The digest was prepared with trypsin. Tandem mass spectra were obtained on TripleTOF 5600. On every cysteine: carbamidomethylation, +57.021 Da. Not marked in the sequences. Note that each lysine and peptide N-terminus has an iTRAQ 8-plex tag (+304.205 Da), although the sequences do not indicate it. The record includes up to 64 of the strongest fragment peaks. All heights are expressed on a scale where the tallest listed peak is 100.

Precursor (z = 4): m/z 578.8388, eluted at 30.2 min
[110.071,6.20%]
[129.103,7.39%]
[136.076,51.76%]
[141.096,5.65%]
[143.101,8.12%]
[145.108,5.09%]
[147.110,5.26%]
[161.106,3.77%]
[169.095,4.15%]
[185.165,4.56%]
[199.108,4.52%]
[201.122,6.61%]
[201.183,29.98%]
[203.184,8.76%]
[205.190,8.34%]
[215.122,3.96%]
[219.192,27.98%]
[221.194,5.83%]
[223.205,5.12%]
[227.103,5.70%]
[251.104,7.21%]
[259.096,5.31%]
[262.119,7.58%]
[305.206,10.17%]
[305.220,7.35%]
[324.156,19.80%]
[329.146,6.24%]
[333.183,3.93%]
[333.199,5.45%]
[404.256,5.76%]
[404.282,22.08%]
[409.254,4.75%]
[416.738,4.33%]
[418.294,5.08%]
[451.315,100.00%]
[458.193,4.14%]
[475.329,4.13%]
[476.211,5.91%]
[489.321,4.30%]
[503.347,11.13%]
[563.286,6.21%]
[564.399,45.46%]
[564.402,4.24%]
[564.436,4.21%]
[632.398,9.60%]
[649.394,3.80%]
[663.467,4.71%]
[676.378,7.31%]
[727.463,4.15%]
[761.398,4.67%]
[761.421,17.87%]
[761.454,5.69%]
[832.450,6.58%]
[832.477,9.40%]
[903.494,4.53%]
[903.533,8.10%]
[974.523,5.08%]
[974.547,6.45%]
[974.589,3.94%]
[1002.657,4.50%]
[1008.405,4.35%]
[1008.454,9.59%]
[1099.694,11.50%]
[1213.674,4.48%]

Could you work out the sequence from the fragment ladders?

Charge 4+ and m/z 578.8388 put the neutral mass of the precursor at 2311.326 Da.

y ions read from the C-terminal end; the starting point is water plus a proton (19.018):
y1 451.315: +432.297 = K(+304.21)
y2 564.402: +113.087 = L/I
y3 663.467: +99.065 = V
y? 1002.657: +339.190 = a gap (residues unknown)
y? 1099.694: +97.037 = P
Whole peptide (MH+) minus the last y ion: 1212.64 = a gap (residues unknown)

b series, reading in from the N-terminus, initial value a proton (1.007):
b1 404.282: +403.275 = V with the terminal +304.21
b2 503.347: +99.065 = V
b3 632.398: +129.051 = E
b4 761.421: +129.023 = E
b5 832.477: +71.056 = A
b7 974.547: +142.070 = possibly A + A
b? 1213.674: +239.127 = a gap (residues unknown)

These singly charged ions give only part of the sequence: VVEEA<142.070><239.127>P<339.190>VLK. Mass does not tell L from I, so L stands for either.

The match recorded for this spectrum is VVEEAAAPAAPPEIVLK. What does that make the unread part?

Gap 142.070 -> AA (142.074)
Gap 239.127 -> PAA (239.127)
Gap 339.190 -> PEI (339.179)
Its calculated mass is 2311.361 Da, and the precursor gives 2311.326.

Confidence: 0.99
Peak assignments:
324.16,PPE internal
404.28,b1+
451.32,y1+
503.35,b2+
563.29,PAAPPE internal
564.40,y2+
632.40,b3+
649.39,PPEIVL internal
663.47,y3+
761.42,b4+
832.48,b5+
903.49,b6+
974.55,b7+
1002.66,y6+
1099.69,y7+
1213.67,b10+